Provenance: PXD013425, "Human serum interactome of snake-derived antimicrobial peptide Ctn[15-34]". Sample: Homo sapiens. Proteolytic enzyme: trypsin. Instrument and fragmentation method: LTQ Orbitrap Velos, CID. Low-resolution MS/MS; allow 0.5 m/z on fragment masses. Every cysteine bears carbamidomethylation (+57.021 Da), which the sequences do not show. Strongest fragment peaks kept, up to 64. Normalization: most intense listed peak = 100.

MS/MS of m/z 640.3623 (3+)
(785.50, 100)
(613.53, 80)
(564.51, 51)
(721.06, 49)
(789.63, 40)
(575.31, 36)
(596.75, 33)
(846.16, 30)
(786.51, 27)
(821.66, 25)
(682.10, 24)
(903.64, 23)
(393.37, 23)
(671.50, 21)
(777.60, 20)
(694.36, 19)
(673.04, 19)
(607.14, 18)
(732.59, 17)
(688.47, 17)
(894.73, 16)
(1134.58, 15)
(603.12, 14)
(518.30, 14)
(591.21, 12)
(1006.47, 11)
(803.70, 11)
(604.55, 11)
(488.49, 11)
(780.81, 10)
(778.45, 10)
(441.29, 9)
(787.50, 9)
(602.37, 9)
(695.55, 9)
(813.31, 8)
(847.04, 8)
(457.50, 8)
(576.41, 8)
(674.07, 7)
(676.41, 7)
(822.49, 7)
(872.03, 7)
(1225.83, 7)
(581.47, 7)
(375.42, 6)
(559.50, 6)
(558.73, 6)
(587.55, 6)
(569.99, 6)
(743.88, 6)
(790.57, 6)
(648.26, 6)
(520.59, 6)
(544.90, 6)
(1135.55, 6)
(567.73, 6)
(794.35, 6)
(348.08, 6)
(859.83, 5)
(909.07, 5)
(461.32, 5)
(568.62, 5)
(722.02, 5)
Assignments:
575.31,y5
688.47,y6 +L
785.50,y7 +P
393.37,y7^2+
457.50,y8^2+ +K
1225.83,y11 +PSQ
613.53,y11^2+
682.10,y12^2+ +H
732.59,y13^2+ +T
789.63,y14^2+ +N
846.16,y15^2+ +I
903.64,y16^2+ +S[Formyl]
694.36,b6
1006.47,b9 +PSQ
1134.58,b10 +K
567.73,b10^2+
671.50,y6-NH3
604.55,y11-H2O^2+
894.73,y16-H2O^2+
676.41,b6-H2O
564.51,y15^3+ or y10^2+
673.04,b12^2+ or y12-H2O^2+
576.41,y5 M+1
695.55,b6 M+1
786.51,y7 M+1
1135.55,b10 M+1
Assignment: LS[Formyl]INTHPSQKPLSITVR - fairly confident
Elemental formula: C84H143N25O26
Mass error: +0.8 ppm
Intensity explained: 61%
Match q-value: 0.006
Organism: Homo sapiens
Observed mass: 1918.065 Da
Stretches of unproven order: P7-Q9, S13-R17